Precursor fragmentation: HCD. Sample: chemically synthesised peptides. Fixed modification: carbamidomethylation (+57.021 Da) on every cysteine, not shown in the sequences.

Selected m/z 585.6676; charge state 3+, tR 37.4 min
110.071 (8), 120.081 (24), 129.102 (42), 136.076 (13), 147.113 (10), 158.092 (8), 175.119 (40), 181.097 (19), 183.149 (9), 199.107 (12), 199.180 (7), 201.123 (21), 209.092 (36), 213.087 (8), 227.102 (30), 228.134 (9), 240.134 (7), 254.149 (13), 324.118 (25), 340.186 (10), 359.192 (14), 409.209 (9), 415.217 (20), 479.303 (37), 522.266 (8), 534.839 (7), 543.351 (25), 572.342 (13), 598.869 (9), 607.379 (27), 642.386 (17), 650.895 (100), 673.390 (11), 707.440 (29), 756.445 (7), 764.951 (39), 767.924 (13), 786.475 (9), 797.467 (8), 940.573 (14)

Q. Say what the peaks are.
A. 175.119 y1, 479.303 y8^2, 543.351 y9^2, 607.379 y10^2, 650.895 y11^2, 707.440 y12^2, 764.951 y13^2, 227.102 b2, 158.092 y1-NH3, 940.573 y8-NH3, 534.839 y9-NH3^2, 598.869 y10-NH3^2, 642.386 y11-NH3^2, 756.445 y13-NH3^2, 209.092 b2-H2O, 324.118 b3-H2O, 199.107 a2, 201.123 internal-LS, 213.087 internal-PD, 120.081 Imm-F

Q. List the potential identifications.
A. EPDLSQKPRFLVGLR
Posterior probability: 0.99

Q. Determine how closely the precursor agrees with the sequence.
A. Compared with the calculated m/z (585.6686), the error amounts to -1.7 ppm.

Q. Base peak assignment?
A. What appears at m/z 650.895 is y11^2, namely the last 11 residues (SQKPRFLVGLR), charge 2+.